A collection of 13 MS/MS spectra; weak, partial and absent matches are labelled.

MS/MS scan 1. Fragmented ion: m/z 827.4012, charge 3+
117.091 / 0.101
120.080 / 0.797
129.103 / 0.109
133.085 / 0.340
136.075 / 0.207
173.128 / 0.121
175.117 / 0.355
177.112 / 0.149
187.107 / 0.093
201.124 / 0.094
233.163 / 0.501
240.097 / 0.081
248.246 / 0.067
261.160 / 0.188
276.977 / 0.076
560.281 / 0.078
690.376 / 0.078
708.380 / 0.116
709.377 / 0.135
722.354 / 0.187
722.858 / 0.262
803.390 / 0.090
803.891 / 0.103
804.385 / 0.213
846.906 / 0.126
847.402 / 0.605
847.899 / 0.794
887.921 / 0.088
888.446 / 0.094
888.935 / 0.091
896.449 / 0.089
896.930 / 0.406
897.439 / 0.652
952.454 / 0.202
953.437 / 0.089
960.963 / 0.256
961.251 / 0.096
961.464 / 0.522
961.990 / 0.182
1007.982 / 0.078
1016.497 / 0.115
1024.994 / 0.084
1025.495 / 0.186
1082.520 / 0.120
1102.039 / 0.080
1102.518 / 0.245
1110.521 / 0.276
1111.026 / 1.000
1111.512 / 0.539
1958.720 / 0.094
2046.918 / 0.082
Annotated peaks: 175.117 = y1 +R, 708.380 = y5, 722.354 = y12^2, 803.891 = y13^2 +Y, 847.402 = y14^2 +S, 896.930 = y15^2 +V, 960.963 = y16^2 +Q, 1024.994 = y17^2 +Q, 1110.521 = y19^2 +GN, 261.160 = b2 +FL, 560.281 = b5 +GNQ, 690.376 = y5-18, 952.454 = y7-18, 953.437 = y7-17, 887.921 = y15-18^2, 233.163 = a2, 120.080 = F immonium, 136.075 = Y immonium, 722.858 = y12^2 M+1, 847.899 = y14^2 M+1, 897.439 = y15^2 M+1, 961.464 = y16^2 M+1, 1025.495 = y17^2 M+1
Ranked matches:
1. FLGNQQVSYGQ[+0.9840]SLSFDYRVDR (low, 40%)
2. anything else (low, 60%)

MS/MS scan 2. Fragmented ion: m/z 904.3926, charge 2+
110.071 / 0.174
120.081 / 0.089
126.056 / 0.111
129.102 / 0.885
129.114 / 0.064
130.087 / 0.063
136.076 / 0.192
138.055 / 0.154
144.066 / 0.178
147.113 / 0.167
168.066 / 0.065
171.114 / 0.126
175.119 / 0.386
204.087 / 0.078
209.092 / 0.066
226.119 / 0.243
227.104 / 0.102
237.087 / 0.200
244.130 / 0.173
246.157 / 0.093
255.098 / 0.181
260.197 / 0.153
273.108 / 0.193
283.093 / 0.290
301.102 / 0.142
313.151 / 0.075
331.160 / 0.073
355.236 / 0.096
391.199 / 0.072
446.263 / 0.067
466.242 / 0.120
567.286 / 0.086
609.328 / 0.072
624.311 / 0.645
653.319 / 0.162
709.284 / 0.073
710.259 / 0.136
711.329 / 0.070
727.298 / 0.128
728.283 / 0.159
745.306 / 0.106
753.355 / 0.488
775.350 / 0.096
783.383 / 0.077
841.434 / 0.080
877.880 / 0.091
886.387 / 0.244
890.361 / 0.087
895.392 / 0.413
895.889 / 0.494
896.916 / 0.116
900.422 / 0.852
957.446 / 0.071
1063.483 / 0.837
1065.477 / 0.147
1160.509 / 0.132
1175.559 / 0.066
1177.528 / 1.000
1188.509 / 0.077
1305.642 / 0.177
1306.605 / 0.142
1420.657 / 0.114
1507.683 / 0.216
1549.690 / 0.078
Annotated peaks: 175.119 = y1 +R, 246.157 = y2 +A, 466.242 = y4 +GY, 567.286 = y5 +T, 624.311 = y6 +G, 753.355 = y7 +E, 900.422 = y8 +F, 1063.483 = y9 +Y, 1177.528 = y10 +N, 1305.642 = y11 +K, 653.319 = y11^2, 1420.657 = y12 +D, 1507.683 = y13 +S, 301.102 = b2 +[+42.0106]-EE, 745.306 = b6, 1160.509 = y10-17, 283.093 = b2-18, 727.298 = b6-18, 728.283 = b6-17, 890.361 = b7-18, 144.066 = a1, 273.108 = a2, 895.392 = precursor-18^2, 895.889 = precursor-17^2, 244.130 = DK internal, 313.151 = SDK-18 internal, 331.160 = SDK internal, 120.081 = F immonium, 129.114 = R immonium, 136.076 = Y immonium
Ranked matches:
1. [+42.0106]-EESDKNYFEGTGYAR (high, 85%)
2. anything else (very low, 15%)
Source protein: Laminin subunit alpha-3 (LAMA3, Q16787)

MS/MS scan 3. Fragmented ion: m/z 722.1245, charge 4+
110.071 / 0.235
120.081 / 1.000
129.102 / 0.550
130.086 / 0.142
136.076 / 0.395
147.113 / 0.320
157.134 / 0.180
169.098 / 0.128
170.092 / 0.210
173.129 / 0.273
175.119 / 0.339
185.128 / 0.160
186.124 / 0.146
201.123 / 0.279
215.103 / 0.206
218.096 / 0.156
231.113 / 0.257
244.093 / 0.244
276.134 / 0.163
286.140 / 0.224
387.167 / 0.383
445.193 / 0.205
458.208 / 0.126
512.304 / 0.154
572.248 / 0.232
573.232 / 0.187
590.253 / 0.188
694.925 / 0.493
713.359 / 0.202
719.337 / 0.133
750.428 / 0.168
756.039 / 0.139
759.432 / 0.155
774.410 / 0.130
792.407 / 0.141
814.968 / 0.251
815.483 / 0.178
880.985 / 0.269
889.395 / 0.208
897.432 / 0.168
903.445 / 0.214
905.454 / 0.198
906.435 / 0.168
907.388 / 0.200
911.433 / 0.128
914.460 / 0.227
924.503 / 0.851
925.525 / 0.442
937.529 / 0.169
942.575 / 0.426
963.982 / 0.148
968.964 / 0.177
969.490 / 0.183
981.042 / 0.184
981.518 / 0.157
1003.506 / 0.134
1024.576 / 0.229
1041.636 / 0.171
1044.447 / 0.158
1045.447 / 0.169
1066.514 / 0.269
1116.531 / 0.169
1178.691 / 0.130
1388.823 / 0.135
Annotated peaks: 147.113 = y1 +K, 942.575 = y8, 1041.636 = y9 +V, 1178.691 = y10 +H, 1388.823 = y12 +PL, 694.925 = y12^2, 759.432 = y13^2 +E, 880.985 = y15^2 +DQ, 924.503 = y16^2 +S, 981.042 = y17^2 +L, 1024.576 = y18^2 +S, 276.134 = b2 +QF, 590.253 = b5 +QAD, 129.102 = y1-18, 130.086 = y1-17, 750.428 = y13-18^2, 814.968 = y14-17^2, 387.167 = b3-17, 458.208 = b4-17, 572.248 = b5-18, 573.232 = b5-17, 907.388 = b8-18, 157.134 = AL-28 internal, 173.129 = SL-28 internal, 185.128 = AL internal, 201.123 = SL internal, 244.093 = DQ internal, 110.071 = H immonium, 120.081 = F immonium
Ranked matches:
1. QFQADFTSLSDQEPLHVAQALQK[+57.0215]VK (moderate, 65%)
2. anything else (very low, 35%)

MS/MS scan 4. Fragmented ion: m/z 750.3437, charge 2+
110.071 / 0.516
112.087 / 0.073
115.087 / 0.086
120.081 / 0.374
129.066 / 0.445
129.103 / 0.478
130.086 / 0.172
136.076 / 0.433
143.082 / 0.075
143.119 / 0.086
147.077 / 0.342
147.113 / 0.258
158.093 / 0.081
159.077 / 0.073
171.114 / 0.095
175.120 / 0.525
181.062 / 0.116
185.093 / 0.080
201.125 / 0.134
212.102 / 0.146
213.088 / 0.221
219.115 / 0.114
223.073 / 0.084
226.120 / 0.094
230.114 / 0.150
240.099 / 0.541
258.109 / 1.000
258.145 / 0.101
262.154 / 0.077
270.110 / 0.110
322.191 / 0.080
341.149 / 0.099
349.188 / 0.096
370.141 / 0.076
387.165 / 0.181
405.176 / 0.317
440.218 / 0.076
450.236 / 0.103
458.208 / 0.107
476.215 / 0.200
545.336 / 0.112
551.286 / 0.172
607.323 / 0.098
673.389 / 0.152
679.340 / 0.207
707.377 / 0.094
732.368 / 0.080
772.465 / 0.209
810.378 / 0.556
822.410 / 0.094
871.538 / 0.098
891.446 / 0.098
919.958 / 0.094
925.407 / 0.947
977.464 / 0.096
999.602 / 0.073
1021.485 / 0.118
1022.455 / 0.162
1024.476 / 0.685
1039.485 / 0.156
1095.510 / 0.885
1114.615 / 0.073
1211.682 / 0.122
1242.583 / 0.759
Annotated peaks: 175.120 = y1 +R, 262.154 = y2 +S, 349.188 = y3 +S, 450.236 = y4 +T, 551.286 = y5 +T, 679.340 = y6 +Q, 810.378 = y7 +M, 925.407 = y8 +D, 1024.476 = y9 +V, 1095.510 = y10 +A, 1242.583 = y11 +F, 258.109 = b2 +[+42.0106]-SQ, 405.176 = b3 +F, 476.215 = b4 +A, 158.093 = y1-17, 240.099 = b2-18, 387.165 = b3-18, 458.208 = b4-18, 230.114 = a2, 143.119 = AV-28 internal, 171.114 = AV internal, 219.115 = FA internal, 112.087 = R-17 immonium, 120.081 = F immonium
Ranked matches:
1. [+42.0106]-SQFAVDMQTTSSR (moderate, 80%)
2. anything else (very low, 20%)

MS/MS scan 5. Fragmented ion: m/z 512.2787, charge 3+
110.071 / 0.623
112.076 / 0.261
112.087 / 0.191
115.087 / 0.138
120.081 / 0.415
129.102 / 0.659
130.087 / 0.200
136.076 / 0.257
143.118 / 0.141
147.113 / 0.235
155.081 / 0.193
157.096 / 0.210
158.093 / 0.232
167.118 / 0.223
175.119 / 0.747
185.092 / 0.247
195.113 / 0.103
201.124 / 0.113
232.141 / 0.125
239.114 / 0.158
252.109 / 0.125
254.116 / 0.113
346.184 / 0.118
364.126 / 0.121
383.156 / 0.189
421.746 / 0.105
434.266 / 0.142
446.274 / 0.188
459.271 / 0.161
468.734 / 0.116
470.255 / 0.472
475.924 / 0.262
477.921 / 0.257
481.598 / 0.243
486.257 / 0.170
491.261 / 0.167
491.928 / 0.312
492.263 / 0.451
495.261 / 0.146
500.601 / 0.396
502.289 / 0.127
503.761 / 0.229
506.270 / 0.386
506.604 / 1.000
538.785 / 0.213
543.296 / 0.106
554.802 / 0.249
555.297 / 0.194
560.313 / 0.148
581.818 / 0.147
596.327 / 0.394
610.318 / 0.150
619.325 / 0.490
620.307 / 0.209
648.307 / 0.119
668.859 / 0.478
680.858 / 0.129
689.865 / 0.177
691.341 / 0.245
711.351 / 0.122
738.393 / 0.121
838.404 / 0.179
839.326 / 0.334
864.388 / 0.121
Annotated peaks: 175.119 = y1 +R, 232.141 = y2 +G, 346.184 = y3 +N, 459.271 = y4 +I, 596.327 = y5 +H, 711.351 = y6 +D, 554.802 = y9^2 +QIR, 619.325 = y10^2 +E, 668.859 = y11^2 +V, 470.255 = b7^2, 538.785 = b8^2 +H, 680.858 = b11^2 +ING, 158.093 = y1-17, 610.318 = y10-18^2, 506.604 = precursor-17^3, 110.071 = H immonium, 112.087 = R-17 immonium
Ranked matches:
1. [+42.0106]-RVEQIRDHINGR (high, 85%)
2. anything else (very low, 15%)
Source protein: Laminin subunit beta-3 (LAMB3, Q13751)

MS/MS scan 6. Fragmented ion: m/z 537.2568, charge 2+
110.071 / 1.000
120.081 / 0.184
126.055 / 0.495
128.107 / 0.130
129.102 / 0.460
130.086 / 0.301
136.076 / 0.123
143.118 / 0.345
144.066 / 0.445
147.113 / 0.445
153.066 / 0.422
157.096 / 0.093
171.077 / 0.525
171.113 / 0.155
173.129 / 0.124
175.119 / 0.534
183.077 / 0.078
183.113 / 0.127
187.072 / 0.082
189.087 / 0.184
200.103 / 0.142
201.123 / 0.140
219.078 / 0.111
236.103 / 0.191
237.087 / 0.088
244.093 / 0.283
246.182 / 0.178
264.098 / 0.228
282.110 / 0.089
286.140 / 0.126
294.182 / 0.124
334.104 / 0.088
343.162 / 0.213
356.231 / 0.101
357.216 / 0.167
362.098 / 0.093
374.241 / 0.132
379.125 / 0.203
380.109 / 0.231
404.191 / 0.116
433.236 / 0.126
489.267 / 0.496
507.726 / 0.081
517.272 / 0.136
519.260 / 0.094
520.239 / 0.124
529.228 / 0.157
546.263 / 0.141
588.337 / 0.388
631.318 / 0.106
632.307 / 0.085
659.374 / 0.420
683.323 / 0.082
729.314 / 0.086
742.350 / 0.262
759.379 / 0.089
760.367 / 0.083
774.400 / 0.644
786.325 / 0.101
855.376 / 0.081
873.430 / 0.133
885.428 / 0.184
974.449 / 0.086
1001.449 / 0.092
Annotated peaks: 147.113 = y1 +K, 246.182 = y2 +V, 374.241 = y3 +Q, 489.267 = y4 +D, 588.337 = y5 +V, 659.374 = y6 +A, 774.400 = y7 +D, 129.102 = y1-18, 130.086 = y1-17, 356.231 = y3-18, 357.216 = y3-17, 885.428 = y8-17, 282.110 = b2-18, 144.066 = a1, 286.140 = DAV internal, 343.162 = VDQ internal
Ranked matches:
1. [+42.0106]-EQDAVDQVK (high, 90%)
Source protein: Tripartite motif-containing protein 29 (TRIM29, Q14134)

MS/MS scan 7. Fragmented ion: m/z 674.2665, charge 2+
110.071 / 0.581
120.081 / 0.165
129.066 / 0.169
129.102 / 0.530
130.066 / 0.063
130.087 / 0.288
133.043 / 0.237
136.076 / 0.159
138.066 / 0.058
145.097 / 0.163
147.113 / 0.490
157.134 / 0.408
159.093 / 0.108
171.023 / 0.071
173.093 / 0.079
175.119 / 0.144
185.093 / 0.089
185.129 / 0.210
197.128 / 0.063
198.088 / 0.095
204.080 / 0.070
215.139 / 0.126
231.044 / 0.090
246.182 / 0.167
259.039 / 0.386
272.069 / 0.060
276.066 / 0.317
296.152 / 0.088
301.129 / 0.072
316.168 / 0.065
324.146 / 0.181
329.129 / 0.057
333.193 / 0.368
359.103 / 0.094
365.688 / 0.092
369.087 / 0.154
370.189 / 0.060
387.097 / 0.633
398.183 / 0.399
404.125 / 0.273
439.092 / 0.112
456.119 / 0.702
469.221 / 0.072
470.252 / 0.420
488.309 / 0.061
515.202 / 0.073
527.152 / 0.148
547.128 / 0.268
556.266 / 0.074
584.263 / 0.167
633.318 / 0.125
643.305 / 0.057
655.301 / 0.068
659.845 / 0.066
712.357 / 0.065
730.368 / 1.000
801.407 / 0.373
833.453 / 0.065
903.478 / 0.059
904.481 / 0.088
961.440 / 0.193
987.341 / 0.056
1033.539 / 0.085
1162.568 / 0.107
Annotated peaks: 147.113 = y1 +K, 333.193 = y2 +W, 470.252 = y3 +H, 633.318 = y4 +Y, 730.368 = y5 +P, 365.688 = y5^2, 801.407 = y6 +A, 961.440 = y7 +C[+57.0215], 259.039 = b2 +C[+39.9949]D, 387.097 = b3 +Q, 547.128 = b4 +C[+57.0215], 129.102 = y1-18, 130.087 = y1-17, 316.168 = y2-17, 369.087 = b3-18, 231.044 = a2, 359.103 = a3, 296.152 = HW-28 internal, 301.129 = YH internal, 324.146 = HW internal, 329.129 = C[+57.0215]AP internal, 398.183 = PYH internal, 404.125 = DQC[+57.0215] internal, 469.221 = APYH internal, 584.263 = PYHW internal, 110.071 = H immonium, 133.043 = C(cam) immonium, 136.076 = Y immonium, 159.093 = W immonium
Ranked matches:
1. C[+39.9949]DQC[+57.0215]APYHWK (moderate, 75%)
2. anything else (very low, 25%)

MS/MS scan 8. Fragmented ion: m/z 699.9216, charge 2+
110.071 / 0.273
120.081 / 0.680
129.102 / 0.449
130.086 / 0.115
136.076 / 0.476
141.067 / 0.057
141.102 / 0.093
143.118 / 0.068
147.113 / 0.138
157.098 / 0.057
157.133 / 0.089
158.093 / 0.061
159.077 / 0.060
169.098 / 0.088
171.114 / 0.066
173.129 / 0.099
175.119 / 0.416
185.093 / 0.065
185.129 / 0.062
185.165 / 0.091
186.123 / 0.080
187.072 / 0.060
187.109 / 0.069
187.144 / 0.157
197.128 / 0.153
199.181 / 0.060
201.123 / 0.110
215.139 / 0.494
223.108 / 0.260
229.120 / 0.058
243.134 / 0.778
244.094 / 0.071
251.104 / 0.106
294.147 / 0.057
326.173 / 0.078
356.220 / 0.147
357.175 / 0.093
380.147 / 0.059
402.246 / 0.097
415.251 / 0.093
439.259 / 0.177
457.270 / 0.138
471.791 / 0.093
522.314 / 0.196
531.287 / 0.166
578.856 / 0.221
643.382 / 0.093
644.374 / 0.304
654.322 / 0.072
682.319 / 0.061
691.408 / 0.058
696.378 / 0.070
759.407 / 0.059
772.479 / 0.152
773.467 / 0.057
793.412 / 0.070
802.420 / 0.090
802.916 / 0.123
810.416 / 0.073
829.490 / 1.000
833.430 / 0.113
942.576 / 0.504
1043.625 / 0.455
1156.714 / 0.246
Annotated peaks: 175.119 = y1 +R, 402.246 = y3 +QV, 531.287 = y4 +E, 644.374 = y5 +L, 772.479 = y6 +K, 829.490 = y7 +G, 415.251 = y7^2, 942.576 = y8 +L, 471.791 = y8^2, 1043.625 = y9 +T, 522.314 = y9^2, 1156.714 = y10 +L, 578.856 = y10^2, 643.382 = y11^2 +E, 243.134 = b2 +LE, 356.220 = b3 +L, 457.270 = b4 +T, 158.093 = y1-17, 439.259 = b4-18, 215.139 = a2, 691.408 = precursor-17^2, 143.118 = LG-28 internal, 171.114 = LG internal, 186.123 = GK internal, 357.175 = EQV internal
Ranked matches:
1. LELTLGKLEQVR (very high, 99%)
Source protein: Plectin (PLEC, Q15149)

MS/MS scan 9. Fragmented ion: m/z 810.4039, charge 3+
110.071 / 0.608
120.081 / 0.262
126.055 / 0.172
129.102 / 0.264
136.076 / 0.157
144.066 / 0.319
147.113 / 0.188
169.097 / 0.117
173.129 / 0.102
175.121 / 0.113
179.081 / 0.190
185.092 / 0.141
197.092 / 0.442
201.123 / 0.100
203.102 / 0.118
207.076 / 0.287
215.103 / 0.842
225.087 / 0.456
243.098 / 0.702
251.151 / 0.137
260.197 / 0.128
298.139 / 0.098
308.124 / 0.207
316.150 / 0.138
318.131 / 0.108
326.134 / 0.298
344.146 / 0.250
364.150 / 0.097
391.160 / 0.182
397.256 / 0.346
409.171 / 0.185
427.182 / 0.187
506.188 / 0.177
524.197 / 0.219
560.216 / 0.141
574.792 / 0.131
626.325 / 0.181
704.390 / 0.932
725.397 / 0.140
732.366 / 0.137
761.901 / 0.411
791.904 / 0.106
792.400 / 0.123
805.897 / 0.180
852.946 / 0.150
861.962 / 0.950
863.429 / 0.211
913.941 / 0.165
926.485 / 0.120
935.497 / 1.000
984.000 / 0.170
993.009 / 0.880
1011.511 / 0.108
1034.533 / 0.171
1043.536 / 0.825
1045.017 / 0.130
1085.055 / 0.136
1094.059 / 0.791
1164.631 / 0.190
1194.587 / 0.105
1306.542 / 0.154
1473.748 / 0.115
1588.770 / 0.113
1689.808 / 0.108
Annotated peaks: 147.113 = y1 +K, 260.197 = y2 +I, 397.256 = y3 +H, 626.325 = y6 +GGD, 725.397 = y7 +V, 1164.631 = y11, 704.390 = y13^2 +SR, 761.901 = y14^2 +D, 861.962 = y16^2 +TV, 935.497 = y17^2 +F, 993.009 = y18^2 +D, 1043.536 = y19^2 +T, 1094.059 = y20^2 +T, 243.098 = b2 +[+42.0106]-EA, 344.146 = b3 +T, 560.216 = b5 +TD, 129.102 = y1-18, 852.946 = y16-18^2, 926.485 = y17-18^2, 984.000 = y18-18^2, 1034.533 = y19-18^2, 1085.055 = y20-18^2, 225.087 = b2-18, 326.134 = b3-18, 427.182 = b4-18, 144.066 = a1, 215.103 = a2, 316.150 = a3, 173.129 = TV-28 internal, 185.092 = TT-18 internal, 201.123 = TV internal, 203.102 = TT internal, 251.151 = HI internal, 318.131 = TTD internal, 364.150 = TDF internal, 110.071 = H immonium, 120.081 = F immonium
Ranked matches:
1. [+42.0106]-EATTDFTVDSRPLTQVGGDHIK (high, 85%)
2. anything else (very low, 15%)
Source protein: Filamin-B (FLNB, O75369)

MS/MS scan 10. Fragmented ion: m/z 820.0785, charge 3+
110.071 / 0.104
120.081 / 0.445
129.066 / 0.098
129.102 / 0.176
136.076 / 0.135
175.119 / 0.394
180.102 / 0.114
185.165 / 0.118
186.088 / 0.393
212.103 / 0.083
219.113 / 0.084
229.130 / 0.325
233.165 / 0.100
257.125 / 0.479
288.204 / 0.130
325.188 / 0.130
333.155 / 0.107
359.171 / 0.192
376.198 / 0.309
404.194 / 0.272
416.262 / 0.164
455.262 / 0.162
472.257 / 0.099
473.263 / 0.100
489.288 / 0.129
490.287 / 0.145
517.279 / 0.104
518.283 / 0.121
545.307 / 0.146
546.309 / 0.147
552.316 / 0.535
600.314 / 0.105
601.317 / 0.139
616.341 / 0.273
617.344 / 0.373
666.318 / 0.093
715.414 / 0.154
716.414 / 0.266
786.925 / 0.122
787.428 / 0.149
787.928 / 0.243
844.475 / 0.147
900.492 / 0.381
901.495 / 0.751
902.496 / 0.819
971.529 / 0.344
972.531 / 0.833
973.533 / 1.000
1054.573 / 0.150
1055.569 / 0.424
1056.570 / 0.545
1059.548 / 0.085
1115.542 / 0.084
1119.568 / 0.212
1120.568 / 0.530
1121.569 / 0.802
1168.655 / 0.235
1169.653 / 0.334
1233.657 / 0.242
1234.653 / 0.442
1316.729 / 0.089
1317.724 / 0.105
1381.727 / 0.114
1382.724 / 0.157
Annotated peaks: 455.262 = y4, 552.316 = y5 +P, 1059.548 = y9, 1115.542 = b11, 129.102 = y1-18, 185.165 = a2, 120.081 = F immonium
Ranked matches:
1. VISPTGNEAM[+15.9949]VPSVC[+57.0215]FTVPPPNK with an M+1 precursor (low, 55%)
2. anything else (low, 45%)

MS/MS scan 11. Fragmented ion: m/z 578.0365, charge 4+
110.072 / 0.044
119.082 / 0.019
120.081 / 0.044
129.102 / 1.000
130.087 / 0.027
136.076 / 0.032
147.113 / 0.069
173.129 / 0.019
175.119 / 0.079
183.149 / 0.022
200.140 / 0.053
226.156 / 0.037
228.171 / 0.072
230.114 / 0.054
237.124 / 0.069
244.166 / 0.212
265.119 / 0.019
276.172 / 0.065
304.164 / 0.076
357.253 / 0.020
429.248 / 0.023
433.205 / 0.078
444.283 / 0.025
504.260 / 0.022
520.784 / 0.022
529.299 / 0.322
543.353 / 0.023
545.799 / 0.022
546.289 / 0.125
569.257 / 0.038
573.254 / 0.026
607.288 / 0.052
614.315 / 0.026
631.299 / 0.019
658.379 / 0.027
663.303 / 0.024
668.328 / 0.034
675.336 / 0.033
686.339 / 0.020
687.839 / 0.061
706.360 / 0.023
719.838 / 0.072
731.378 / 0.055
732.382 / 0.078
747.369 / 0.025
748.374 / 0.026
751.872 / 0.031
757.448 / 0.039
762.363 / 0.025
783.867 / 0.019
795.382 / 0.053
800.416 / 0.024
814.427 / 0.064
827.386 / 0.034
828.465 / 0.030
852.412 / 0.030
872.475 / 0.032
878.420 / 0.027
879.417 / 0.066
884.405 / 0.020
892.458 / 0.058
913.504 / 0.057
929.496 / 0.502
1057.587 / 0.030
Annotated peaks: 175.119 = y1 +R, 304.164 = y2 +E, 433.205 = y3 +E, 546.289 = y4 +L, 675.336 = y5 +E, 762.363 = y6 +S, 663.303 = y10^2, 719.838 = y11^2 +L, 783.867 = y12^2 +Q, 827.386 = y13^2 +S, 884.405 = y14^2 +N, 200.140 = b2 +AK, 429.248 = b4 +TQ, 631.299 = y10-64^2, 687.839 = y11-64^2, 751.872 = y12-64^2, 795.382 = y13-64^2, 852.412 = y14-64^2
Ranked matches:
1. AKTQINSQLRPM[+15.9949]M[+31.9898]SELEER (very low, 35%)
2. anything else (moderate, 65%)

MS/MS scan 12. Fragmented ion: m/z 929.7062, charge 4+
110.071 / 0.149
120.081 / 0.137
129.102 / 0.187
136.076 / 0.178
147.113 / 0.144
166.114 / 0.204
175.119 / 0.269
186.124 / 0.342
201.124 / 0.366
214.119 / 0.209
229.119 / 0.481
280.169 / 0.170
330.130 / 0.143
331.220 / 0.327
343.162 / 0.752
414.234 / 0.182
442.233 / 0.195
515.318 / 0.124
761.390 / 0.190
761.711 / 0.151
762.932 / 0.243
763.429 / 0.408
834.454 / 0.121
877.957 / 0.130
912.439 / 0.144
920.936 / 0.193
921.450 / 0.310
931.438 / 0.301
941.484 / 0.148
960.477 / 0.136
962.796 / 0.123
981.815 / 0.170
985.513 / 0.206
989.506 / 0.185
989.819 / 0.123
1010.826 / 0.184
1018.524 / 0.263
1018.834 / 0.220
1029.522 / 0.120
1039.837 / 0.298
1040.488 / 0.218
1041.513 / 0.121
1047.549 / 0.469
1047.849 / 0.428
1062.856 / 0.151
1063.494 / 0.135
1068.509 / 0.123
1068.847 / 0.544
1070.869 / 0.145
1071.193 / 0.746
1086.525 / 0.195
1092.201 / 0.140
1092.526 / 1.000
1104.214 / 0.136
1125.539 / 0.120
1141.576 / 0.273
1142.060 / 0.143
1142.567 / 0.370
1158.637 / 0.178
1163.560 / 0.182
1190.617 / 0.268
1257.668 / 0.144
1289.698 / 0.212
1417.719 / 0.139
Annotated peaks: 175.119 = y1 +R, 331.220 = y2 +R, 166.114 = y2^2, 280.169 = y4^2 +LD, 762.932 = y13^2, 941.484 = y16^2 +QND, 1142.060 = y19^2 +WQS, 761.711 = y19^3, 1068.509 = y27^3, 1092.201 = y28^3 +A, 229.119 = b2 +VE, 343.162 = b3 +N, 442.233 = b4 +V, 201.124 = a2, 414.234 = a4, 763.429 = y13^2 M+1, 1142.567 = y19^2 M+1
Ranked matches:
1. VENVASSSGPM[+15.9949]RW[+15.9949]WQSQNDVNPVSLQLDLDRR (very low, 15%)
2. VENVASSSGPM[+15.9949]RWW[+15.9949]QSQNDVNPVSLQLDLDRR (very low, 10%)
3. VENVASSSGPMRW[+15.9949]W[+15.9949]QSQNDVNPVSLQLDLDRR (very low, 5%)
4. anything else (moderate, 70%)

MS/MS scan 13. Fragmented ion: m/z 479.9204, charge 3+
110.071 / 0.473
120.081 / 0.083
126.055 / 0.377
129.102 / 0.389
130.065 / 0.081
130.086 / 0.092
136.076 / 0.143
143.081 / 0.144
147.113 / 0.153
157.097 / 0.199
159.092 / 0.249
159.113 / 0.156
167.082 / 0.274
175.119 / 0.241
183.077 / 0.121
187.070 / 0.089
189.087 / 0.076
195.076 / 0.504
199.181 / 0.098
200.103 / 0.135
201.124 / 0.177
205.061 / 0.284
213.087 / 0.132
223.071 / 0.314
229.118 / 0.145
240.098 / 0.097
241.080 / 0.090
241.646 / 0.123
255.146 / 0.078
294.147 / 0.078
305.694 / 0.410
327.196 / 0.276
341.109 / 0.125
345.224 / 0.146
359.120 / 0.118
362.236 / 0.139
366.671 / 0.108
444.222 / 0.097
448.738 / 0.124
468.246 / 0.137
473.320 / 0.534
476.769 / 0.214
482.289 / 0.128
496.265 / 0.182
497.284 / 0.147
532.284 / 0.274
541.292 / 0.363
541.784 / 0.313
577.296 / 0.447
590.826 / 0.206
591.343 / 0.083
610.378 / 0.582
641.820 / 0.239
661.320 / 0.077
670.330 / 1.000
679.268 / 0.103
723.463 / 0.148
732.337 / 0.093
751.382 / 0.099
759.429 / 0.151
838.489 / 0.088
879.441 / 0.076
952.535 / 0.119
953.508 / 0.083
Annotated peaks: 147.113 = y1 +K, 952.535 = y8, 476.769 = y8^2, 590.826 = y10^2 +LD, 129.102 = y1-18, 130.086 = y1-17, 751.382 = y6-17, 240.098 = b2-18, 241.080 = b2-17, 110.071 = H immonium
Ranked matches:
1. QELDLAAEQHRK (low, 55%)
2. anything else (low, 45%)

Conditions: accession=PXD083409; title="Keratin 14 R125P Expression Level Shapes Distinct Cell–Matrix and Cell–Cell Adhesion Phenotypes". The sample material stems from Homo sapiens. Digestion: trypsin. Acquired on Q Exactive HF.